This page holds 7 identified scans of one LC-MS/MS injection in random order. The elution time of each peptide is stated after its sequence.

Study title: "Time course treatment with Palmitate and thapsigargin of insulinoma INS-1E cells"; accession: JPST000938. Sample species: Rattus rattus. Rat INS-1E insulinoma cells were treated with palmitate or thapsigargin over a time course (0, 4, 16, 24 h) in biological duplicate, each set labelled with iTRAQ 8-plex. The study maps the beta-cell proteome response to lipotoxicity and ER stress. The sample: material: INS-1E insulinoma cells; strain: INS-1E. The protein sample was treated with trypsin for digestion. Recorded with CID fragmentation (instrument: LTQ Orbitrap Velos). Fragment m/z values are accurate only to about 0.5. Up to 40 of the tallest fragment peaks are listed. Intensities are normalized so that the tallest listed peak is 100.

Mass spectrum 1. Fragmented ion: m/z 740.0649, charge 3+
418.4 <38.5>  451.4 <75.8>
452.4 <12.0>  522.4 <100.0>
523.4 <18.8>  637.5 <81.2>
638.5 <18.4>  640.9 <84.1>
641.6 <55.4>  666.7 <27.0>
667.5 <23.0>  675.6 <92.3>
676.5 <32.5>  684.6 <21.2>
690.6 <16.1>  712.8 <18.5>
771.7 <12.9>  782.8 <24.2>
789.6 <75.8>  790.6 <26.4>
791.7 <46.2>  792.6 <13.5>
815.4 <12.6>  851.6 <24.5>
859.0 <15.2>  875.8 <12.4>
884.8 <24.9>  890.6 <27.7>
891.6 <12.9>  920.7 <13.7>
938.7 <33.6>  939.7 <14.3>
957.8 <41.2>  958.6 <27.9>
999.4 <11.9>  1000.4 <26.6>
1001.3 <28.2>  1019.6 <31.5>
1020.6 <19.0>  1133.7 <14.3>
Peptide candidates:
1) (itraq8)-INGTVTENM(ox)SLTDAK(itraq8) (very strong, 99%)
Annotation:
418.4 <38.5>(b1)  451.4 <75.8>(y1)
452.4 <12.0>(y1 13C)  522.4 <100.0>(y2)
523.4 <18.8>(y2 13C)  637.5 <81.2>(y3)
638.5 <18.4>(y3 13C)  640.9 <84.1>(b9++)
641.6 <55.4>(unassigned)  666.7 <27.0>(unassigned)
667.5 <23.0>(unassigned)  675.6 <92.3>(b10-H2O++)
676.5 <32.5>(unassigned)  684.6 <21.2>(b10++)
690.6 <16.1>(b4)  712.8 <18.5>(unassigned)
771.7 <12.9>(unassigned)  782.8 <24.2>(unassigned)
789.6 <75.8>(b5)  790.6 <26.4>(b5 13C)
791.7 <46.2>(b12++)  792.6 <13.5>(unassigned)
815.4 <12.6>(y12++)  851.6 <24.5>(y5)
859.0 <15.2>(unassigned)  875.8 <12.4>(unassigned)
884.8 <24.9>(b14++)  890.6 <27.7>(b6)
891.6 <12.9>(b6 13C)  920.7 <13.7>(y6-H2O)
938.7 <33.6>(y6)  939.7 <14.3>(y6 13C)
957.8 <41.2>(unassigned)  958.6 <27.9>(unassigned)
999.4 <11.9>(unassigned)  1000.4 <26.6>(unassigned)
1001.3 <28.2>(unassigned)  1019.6 <31.5>(b7)
1020.6 <19.0>(b7 13C)  1133.7 <14.3>(b8)
Recorded at 49.2 min

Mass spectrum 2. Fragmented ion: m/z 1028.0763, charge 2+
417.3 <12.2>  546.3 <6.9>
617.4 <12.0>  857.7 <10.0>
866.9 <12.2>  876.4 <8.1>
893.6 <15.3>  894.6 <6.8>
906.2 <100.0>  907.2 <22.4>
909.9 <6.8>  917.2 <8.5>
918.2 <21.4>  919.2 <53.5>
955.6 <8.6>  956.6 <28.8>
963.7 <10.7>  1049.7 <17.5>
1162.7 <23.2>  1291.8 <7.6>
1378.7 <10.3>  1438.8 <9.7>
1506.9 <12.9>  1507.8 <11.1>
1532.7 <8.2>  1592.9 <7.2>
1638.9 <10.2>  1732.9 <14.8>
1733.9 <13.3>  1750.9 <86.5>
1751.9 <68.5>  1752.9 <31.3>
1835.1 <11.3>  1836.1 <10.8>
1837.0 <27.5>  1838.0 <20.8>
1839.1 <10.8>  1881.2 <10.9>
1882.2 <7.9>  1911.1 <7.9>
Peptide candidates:
1) (ac)-SDK(itraq8)SELK(itraq8)AELER (very strong, 99%)
Annotation:
417.3 <12.2>(y3)  546.3 <6.9>(y4)
617.4 <12.0>(y5)  857.7 <10.0>(unassigned)
866.9 <12.2>(unassigned)  876.4 <8.1>(b5-NH3 or b10++)
893.6 <15.3>(b5)  894.6 <6.8>(b5 13C)
906.2 <100.0>(y10++)  907.2 <22.4>(unassigned)
909.9 <6.8>(unassigned)  917.2 <8.5>(unassigned)
918.2 <21.4>(unassigned)  919.2 <53.5>(unassigned)
955.6 <8.6>(unassigned)  956.6 <28.8>(unassigned)
963.7 <10.7>(y11++)  1049.7 <17.5>(y6)
1162.7 <23.2>(y7)  1291.8 <7.6>(y8)
1378.7 <10.3>(y9)  1438.8 <9.7>(b7)
1506.9 <12.9>(unassigned)  1507.8 <11.1>(unassigned)
1532.7 <8.2>(unassigned)  1592.9 <7.2>(unassigned)
1638.9 <10.2>(b9)  1732.9 <14.8>(unassigned)
1733.9 <13.3>(unassigned)  1750.9 <86.5>(unassigned)
1751.9 <68.5>(unassigned)  1752.9 <31.3>(unassigned)
1835.1 <11.3>(unassigned)  1836.1 <10.8>(unassigned)
1837.0 <27.5>(unassigned)  1838.0 <20.8>(unassigned)
1839.1 <10.8>(unassigned)  1881.2 <10.9>(b11)
1882.2 <7.9>(b11 13C)  1911.1 <7.9>(unassigned)
Recorded at 53.8 min

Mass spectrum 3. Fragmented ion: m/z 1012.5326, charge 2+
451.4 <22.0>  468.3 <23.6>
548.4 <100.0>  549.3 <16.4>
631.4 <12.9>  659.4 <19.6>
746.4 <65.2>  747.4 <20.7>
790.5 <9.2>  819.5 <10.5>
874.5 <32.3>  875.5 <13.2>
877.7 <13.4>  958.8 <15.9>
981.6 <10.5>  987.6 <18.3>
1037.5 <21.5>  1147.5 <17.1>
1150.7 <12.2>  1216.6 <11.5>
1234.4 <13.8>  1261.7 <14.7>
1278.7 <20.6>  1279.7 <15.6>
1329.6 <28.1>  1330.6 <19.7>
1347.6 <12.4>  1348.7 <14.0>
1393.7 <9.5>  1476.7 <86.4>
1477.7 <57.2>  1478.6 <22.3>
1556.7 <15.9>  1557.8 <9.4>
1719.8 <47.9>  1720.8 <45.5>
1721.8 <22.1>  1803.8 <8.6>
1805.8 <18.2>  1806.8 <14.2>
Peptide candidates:
1) (itraq8)-YYDQIC(cam)SIEPK(itraq8) (very strong, 99%)
Annotation:
451.4 <22.0>(y1)  468.3 <23.6>(b1)
548.4 <100.0>(y2)  549.3 <16.4>(y2 13C)
631.4 <12.9>(b2)  659.4 <19.6>(y3-H2O)
746.4 <65.2>(b3)  747.4 <20.7>(b3 13C)
790.5 <9.2>(y4)  819.5 <10.5>(unassigned)
874.5 <32.3>(b4)  875.5 <13.2>(b4 13C)
877.7 <13.4>(y5)  958.8 <15.9>(unassigned)
981.6 <10.5>(unassigned)  987.6 <18.3>(b5)
1037.5 <21.5>(y6)  1147.5 <17.1>(b6)
1150.7 <12.2>(y7)  1216.6 <11.5>(b7-H2O)
1234.4 <13.8>(b7)  1261.7 <14.7>(y8-NH3)
1278.7 <20.6>(y8)  1279.7 <15.6>(y8 13C)
1329.6 <28.1>(b8-H2O)  1330.6 <19.7>(unassigned)
1347.6 <12.4>(b8)  1348.7 <14.0>(unassigned)
1393.7 <9.5>(y9)  1476.7 <86.4>(b9)
1477.7 <57.2>(b9 13C)  1478.6 <22.3>(unassigned)
1556.7 <15.9>(y10 or b10-NH3)  1557.8 <9.4>(unassigned)
1719.8 <47.9>(unassigned)  1720.8 <45.5>(unassigned)
1721.8 <22.1>(unassigned)  1803.8 <8.6>(unassigned)
1805.8 <18.2>(unassigned)  1806.8 <14.2>(unassigned)
Recorded at 60.9 min

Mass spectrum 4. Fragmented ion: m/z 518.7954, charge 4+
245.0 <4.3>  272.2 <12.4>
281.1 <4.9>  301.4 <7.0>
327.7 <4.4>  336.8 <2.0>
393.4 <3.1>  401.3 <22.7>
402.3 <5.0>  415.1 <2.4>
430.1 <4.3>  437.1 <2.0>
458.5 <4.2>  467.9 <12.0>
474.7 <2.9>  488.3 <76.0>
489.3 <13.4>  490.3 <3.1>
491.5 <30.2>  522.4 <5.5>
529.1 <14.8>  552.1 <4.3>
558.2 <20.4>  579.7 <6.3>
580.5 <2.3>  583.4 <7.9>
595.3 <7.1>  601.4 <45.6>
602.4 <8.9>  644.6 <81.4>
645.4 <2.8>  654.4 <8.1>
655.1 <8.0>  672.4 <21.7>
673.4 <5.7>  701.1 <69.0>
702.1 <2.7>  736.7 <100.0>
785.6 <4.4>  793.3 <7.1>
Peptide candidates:
1) (itraq8)-RVELLQDELALSEPR (very strong, 99%)
Annotation:
245.0 <4.3>(unassigned)  272.2 <12.4>(y2)
281.1 <4.9>(unassigned)  301.4 <7.0>(unassigned)
327.7 <4.4>(unassigned)  336.8 <2.0>(unassigned)
393.4 <3.1>(y7++)  401.3 <22.7>(y3)
402.3 <5.0>(y3 13C)  415.1 <2.4>(unassigned)
430.1 <4.3>(unassigned)  437.1 <2.0>(unassigned)
458.5 <4.2>(unassigned)  467.9 <12.0>(unassigned)
474.7 <2.9>(unassigned)  488.3 <76.0>(y4)
489.3 <13.4>(y4 13C)  490.3 <3.1>(unassigned)
491.5 <30.2>(unassigned)  522.4 <5.5>(b6++)
529.1 <14.8>(unassigned)  552.1 <4.3>(unassigned)
558.2 <20.4>(unassigned)  579.7 <6.3>(unassigned)
580.5 <2.3>(unassigned)  583.4 <7.9>(y5-H2O)
595.3 <7.1>(unassigned)  601.4 <45.6>(y5)
602.4 <8.9>(y5 13C)  644.6 <81.4>(b8++)
645.4 <2.8>(unassigned)  654.4 <8.1>(y6-H2O)
655.1 <8.0>(unassigned)  672.4 <21.7>(y6)
673.4 <5.7>(y6 13C)  701.1 <69.0>(b9++)
702.1 <2.7>(unassigned)  736.7 <100.0>(b10++)
785.6 <4.4>(unassigned)  793.3 <7.1>(unassigned)
Recorded at 66.3 min

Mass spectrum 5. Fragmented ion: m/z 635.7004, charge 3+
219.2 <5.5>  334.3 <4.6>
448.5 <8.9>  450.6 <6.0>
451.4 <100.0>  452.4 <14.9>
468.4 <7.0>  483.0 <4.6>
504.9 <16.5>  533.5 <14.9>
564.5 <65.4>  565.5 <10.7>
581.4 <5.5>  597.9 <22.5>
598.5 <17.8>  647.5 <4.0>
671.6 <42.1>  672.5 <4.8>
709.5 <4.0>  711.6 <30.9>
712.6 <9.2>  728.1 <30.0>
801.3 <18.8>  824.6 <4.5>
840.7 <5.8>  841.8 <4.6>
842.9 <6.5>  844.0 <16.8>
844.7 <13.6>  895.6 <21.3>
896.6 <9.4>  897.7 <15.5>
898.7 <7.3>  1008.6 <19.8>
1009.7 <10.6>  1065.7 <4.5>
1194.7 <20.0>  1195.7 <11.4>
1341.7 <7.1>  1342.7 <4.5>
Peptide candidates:
1) (itraq8)-YLQDALGEFIK(itraq8) (very strong, 99%)
Annotation:
219.2 <5.5>(unassigned)  334.3 <4.6>(unassigned)
448.5 <8.9>(b5++)  450.6 <6.0>(unassigned)
451.4 <100.0>(y1)  452.4 <14.9>(y1 13C)
468.4 <7.0>(b1)  483.0 <4.6>(unassigned)
504.9 <16.5>(b6++)  533.5 <14.9>(b7++)
564.5 <65.4>(y2)  565.5 <10.7>(y2 13C)
581.4 <5.5>(b2)  597.9 <22.5>(b8++)
598.5 <17.8>(unassigned)  647.5 <4.0>(unassigned)
671.6 <42.1>(b9++)  672.5 <4.8>(unassigned)
709.5 <4.0>(b3)  711.6 <30.9>(y3)
712.6 <9.2>(y3 13C)  728.1 <30.0>(b10++)
801.3 <18.8>(unassigned)  824.6 <4.5>(b4)
840.7 <5.8>(y4)  841.8 <4.6>(unassigned)
842.9 <6.5>(unassigned)  844.0 <16.8>(unassigned)
844.7 <13.6>(unassigned)  895.6 <21.3>(b5)
896.6 <9.4>(b5 13C)  897.7 <15.5>(y5)
898.7 <7.3>(y5 13C)  1008.6 <19.8>(b6)
1009.7 <10.6>(b6 13C)  1065.7 <4.5>(b7)
1194.7 <20.0>(b8)  1195.7 <11.4>(b8 13C)
1341.7 <7.1>(b9)  1342.7 <4.5>(b9 13C)
Recorded at 80.9 min

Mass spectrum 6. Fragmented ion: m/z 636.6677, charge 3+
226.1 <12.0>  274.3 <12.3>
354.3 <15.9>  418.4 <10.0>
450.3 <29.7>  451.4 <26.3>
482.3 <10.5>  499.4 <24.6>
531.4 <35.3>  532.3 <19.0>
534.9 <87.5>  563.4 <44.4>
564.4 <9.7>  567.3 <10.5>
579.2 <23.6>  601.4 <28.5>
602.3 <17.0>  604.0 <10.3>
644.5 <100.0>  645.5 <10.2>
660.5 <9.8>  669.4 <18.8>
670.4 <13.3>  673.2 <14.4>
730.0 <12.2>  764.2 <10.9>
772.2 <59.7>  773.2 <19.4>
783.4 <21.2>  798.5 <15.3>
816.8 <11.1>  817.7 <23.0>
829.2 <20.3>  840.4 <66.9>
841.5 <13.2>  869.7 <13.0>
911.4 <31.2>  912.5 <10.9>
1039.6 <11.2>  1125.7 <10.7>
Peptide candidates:
1) (itraq8)-LLLPQQAGFGEC(cam)DR (very strong, 99%)
Annotation:
226.1 <12.0>(unassigned)  274.3 <12.3>(unassigned)
354.3 <15.9>(unassigned)  418.4 <10.0>(b1)
450.3 <29.7>(y3)  451.4 <26.3>(unassigned)
482.3 <10.5>(unassigned)  499.4 <24.6>(unassigned)
531.4 <35.3>(b2)  532.3 <19.0>(unassigned)
534.9 <87.5>(b7++)  563.4 <44.4>(b8++)
564.4 <9.7>(unassigned)  567.3 <10.5>(unassigned)
579.2 <23.6>(y4)  601.4 <28.5>(unassigned)
602.3 <17.0>(unassigned)  604.0 <10.3>(unassigned)
644.5 <100.0>(b3)  645.5 <10.2>(b3 13C)
660.5 <9.8>(unassigned)  669.4 <18.8>(unassigned)
670.4 <13.3>(unassigned)  673.2 <14.4>(unassigned)
730.0 <12.2>(b11++)  764.2 <10.9>(unassigned)
772.2 <59.7>(unassigned)  773.2 <19.4>(unassigned)
783.4 <21.2>(y6)  798.5 <15.3>(unassigned)
816.8 <11.1>(unassigned)  817.7 <23.0>(unassigned)
829.2 <20.3>(unassigned)  840.4 <66.9>(y7)
841.5 <13.2>(y7 13C)  869.7 <13.0>(b5)
911.4 <31.2>(y8)  912.5 <10.9>(y8 13C)
1039.6 <11.2>(y9)  1125.7 <10.7>(b8)
Recorded at 66.6 min

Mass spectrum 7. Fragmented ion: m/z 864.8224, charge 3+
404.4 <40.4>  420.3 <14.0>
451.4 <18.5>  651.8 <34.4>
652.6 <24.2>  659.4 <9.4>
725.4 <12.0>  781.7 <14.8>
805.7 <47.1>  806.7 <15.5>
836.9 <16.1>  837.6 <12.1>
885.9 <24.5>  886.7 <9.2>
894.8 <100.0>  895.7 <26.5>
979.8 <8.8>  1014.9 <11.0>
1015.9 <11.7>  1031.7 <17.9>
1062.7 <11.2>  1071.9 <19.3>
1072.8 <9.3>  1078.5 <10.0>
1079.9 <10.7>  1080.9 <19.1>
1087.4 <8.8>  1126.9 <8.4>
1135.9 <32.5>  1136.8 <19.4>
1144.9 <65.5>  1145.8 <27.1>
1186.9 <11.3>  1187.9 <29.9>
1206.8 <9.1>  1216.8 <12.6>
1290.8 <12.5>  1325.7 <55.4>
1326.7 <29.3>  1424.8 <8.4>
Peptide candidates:
1) (itraq8)-DRVQVERDGLAEDLGALK(itraq8) (very strong, 99%)
Annotation:
404.4 <40.4>(unassigned)  420.3 <14.0>(b1)
451.4 <18.5>(y1)  651.8 <34.4>(b8++)
652.6 <24.2>(unassigned)  659.4 <9.4>(unassigned)
725.4 <12.0>(y17+++)  781.7 <14.8>(y12++)
805.7 <47.1>(y5)  806.7 <15.5>(y5 13C)
836.9 <16.1>(b12++ or y13-H2O++)  837.6 <12.1>(unassigned)
885.9 <24.5>(unassigned)  886.7 <9.2>(unassigned)
894.8 <100.0>(b13++)  895.7 <26.5>(unassigned)
979.8 <8.8>(b15++)  1014.9 <11.0>(unassigned)
1015.9 <11.7>(unassigned)  1031.7 <17.9>(b6)
1062.7 <11.2>(b17-H2O++)  1071.9 <19.3>(b17++)
1072.8 <9.3>(unassigned)  1078.5 <10.0>(unassigned)
1079.9 <10.7>(unassigned)  1080.9 <19.1>(unassigned)
1087.4 <8.8>(y17++)  1126.9 <8.4>(unassigned)
1135.9 <32.5>(unassigned)  1136.8 <19.4>(unassigned)
1144.9 <65.5>(unassigned)  1145.8 <27.1>(unassigned)
1186.9 <11.3>(unassigned)  1187.9 <29.9>(b7)
1206.8 <9.1>(unassigned)  1216.8 <12.6>(y9-NH3)
1290.8 <12.5>(y10)  1325.7 <55.4>(unassigned)
1326.7 <29.3>(unassigned)  1424.8 <8.4>(unassigned)
Recorded at 60.1 min